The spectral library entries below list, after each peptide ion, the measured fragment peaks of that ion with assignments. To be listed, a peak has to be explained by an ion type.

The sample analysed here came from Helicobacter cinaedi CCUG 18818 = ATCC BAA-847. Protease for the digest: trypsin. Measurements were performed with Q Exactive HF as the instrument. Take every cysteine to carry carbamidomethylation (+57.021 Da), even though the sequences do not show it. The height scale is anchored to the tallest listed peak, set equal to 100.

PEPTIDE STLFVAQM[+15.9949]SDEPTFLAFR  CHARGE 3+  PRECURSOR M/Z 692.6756
120.081 / 38% "imm(F)"
143.118 / 19% "internal-VA-CO"
161.092 / 8% "a2+"
171.076 / 10% "b2-H2O+"
171.112 / 19% "internal-VA"
175.119 / 22% "y1+"
189.086 / 15% "b2+"
200.103 / 12% "internal-AQ"
233.165 / 16% "internal-LF-CO"
235.074 / 8% "internal-M[+15.9949]S"
245.076 / 8% "internal-DE"
261.159 / 15% "internal-LF"
284.160 / 53% "b3-H2O+"
302.172 / 14% "b3+"
322.188 / 14% "y2+"
347.137 / 9% "internal-AQM[+15.9949]"
393.224 / 35% "y3+"
426.243 / 12% "y7++"
449.242 / 15% "b4+"
506.311 / 31% "y4+"
653.377 / 40% "y5+"
754.431 / 32% "y6+"
833.467 / 12% "y7-H2O+"
851.477 / 100% "y7+"
962.501 / 9% "y8-H2O+"
980.517 / 19% "y8+"
1095.552 / 11% "y9+"
1182.583 / 18% "y10+"
Conf.: 99%